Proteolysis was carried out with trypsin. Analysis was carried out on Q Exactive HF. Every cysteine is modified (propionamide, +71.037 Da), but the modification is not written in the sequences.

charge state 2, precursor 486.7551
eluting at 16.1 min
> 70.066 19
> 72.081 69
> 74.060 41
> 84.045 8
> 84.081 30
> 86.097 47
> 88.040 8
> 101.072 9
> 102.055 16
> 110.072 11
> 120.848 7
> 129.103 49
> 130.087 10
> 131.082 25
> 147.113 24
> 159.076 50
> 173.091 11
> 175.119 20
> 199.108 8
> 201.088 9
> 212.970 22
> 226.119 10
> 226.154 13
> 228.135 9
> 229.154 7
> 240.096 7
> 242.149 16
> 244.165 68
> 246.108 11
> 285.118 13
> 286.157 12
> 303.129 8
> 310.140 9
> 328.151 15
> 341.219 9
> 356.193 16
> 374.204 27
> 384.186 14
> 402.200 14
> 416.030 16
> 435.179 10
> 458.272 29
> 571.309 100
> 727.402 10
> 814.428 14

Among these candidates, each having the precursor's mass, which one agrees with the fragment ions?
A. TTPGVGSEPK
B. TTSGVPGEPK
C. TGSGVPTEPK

C.

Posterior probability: 0.99
Peak identities:
mz,ion
147.113,y1
244.165,y2
571.309,y5
286.157,y5 2+
727.402,y7
814.428,y8
159.076,b2
246.108,b3
303.129,b4
402.200,b5
129.103,y1-H2O
130.087,y1-NH3
226.154,y2-H2O
285.118,b4-H2O
384.186,b5-H2O
74.060,a1
131.082,a2
374.204,a5
199.108,PT internal
310.140,PTE-H2O internal
328.151,PTE internal
70.066,imm(P)
72.081,imm(V)
84.045,imm(E-H2O)
84.081,imm(K-NH3)
102.055,imm(E)